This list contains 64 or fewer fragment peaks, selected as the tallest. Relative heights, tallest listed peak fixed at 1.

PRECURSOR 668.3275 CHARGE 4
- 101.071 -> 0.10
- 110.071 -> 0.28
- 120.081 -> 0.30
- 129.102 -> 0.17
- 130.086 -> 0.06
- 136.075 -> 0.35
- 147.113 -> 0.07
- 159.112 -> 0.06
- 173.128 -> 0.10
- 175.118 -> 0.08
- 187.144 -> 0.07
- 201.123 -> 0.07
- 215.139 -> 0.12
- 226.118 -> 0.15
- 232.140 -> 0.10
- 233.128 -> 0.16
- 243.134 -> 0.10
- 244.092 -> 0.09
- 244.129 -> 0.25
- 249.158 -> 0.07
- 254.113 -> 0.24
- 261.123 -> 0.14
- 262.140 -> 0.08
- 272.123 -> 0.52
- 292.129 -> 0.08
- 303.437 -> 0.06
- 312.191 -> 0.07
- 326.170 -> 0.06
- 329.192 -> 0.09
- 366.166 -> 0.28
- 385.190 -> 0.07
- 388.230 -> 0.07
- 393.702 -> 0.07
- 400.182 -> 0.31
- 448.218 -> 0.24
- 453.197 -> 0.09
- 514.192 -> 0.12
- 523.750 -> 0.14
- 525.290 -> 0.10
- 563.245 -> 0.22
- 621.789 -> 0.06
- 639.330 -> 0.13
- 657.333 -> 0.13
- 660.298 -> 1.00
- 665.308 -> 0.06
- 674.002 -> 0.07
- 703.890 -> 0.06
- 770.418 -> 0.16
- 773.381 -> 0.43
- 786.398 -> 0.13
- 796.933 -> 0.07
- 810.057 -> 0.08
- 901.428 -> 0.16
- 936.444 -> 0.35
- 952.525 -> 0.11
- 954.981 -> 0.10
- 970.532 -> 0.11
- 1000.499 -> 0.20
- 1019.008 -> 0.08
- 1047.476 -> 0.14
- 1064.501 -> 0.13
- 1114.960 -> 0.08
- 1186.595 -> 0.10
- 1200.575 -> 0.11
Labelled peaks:
mz,ion
175.118,y1 +R
388.230,y3 +NV
525.290,y4 +H
639.330,y5 +N
786.398,y6 +F
393.702,y6++
901.428,y7 +D
1000.499,y8 +V
1186.595,y10 +SV
810.057,y20+++
243.134,b2 +(+27.99)-TI
1200.575,b10
385.190,y6-NH3++
1064.501,b18-H2O++
215.139,a2
110.071,imm. H
120.081,imm. F
Rank 1: (+27.99)-TILDDLRTEDHFSVVDFNHNVR (doubtful, 25%)
Observed mass: 2669.281 Da

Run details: Peptides were generated by digestion with trypsin. For these measurements the instrument was Q Exactive HF-X.